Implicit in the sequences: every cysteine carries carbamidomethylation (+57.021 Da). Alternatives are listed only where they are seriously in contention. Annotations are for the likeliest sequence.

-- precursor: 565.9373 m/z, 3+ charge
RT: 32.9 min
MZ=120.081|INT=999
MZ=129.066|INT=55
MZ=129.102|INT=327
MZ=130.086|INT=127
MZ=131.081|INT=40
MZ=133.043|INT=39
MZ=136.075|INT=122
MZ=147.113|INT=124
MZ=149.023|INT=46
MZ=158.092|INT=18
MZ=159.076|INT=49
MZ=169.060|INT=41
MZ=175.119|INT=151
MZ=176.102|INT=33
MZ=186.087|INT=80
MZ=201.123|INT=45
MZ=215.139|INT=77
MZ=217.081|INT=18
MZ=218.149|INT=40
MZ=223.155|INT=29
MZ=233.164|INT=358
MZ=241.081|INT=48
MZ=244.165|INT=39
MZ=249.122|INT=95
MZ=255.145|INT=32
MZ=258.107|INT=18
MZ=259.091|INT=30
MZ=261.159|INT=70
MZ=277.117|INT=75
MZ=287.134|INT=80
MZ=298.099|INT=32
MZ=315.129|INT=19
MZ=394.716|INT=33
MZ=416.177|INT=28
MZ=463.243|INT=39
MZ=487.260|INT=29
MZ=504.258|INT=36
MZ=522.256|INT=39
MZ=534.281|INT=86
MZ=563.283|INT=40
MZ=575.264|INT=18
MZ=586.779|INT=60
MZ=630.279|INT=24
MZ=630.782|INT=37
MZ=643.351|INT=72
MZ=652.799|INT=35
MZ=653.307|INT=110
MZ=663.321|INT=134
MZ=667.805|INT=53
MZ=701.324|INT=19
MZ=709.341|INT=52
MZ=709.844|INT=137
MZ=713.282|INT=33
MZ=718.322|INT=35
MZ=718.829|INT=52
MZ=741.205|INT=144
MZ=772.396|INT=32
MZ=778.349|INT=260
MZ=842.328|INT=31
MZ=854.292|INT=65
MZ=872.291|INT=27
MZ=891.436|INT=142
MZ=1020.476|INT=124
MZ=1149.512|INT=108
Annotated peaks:
175.119: y1
463.243: y3
534.281: y4
663.321: y5
778.349: y6
891.436: y7
1020.476: y8
1149.512: y9
575.264: y9^2
667.805: y11^2
718.322: y12^2
261.159: b2
158.092: y1-17
630.279: y10-18^2
630.782: y10-17^2
233.164: a2
131.081: internal TG-28
159.076: internal TG
186.087: internal GQ
215.139: internal LT
241.081: internal EE-18
258.107: internal QE
259.091: internal EE
287.134: internal TGQ
315.129: internal GQE
416.177: internal TGQE
120.081: immonium F
133.043: immonium C(cam)
718.829: y12^2 iso1
Assignment: FLTGQEEIDEACKR 0.99
Modified residues: only the fixed ones
Elemental formula: C71H114N20O26S
Precursor mass error: -2.0 ppm
Explained intensity: 59%
Cleavages seen: 10 of 13
Source protein: ATP-dependent RNA helicase DHX15 (DHX15, O43143)
Protein's organism: Homo sapiens
Precursor neutral mass: 1694.790 Da

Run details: Sample source (organism): Homo sapiens. Fragment ions were generated by HCD.